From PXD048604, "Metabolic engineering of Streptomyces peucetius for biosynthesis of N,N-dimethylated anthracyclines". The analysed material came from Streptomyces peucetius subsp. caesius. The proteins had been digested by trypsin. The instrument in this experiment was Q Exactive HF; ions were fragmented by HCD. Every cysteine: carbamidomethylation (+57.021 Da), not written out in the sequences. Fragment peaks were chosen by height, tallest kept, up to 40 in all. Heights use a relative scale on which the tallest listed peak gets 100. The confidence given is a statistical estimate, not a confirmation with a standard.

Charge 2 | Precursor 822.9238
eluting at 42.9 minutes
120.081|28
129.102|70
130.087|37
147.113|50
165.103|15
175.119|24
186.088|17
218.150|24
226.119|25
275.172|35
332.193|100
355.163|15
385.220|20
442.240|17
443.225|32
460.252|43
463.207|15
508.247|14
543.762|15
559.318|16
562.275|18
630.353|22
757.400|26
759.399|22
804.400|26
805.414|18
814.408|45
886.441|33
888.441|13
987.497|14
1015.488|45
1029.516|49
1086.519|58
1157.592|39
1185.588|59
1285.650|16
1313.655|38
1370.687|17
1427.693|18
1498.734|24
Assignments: none
Proposed peptides: unidentified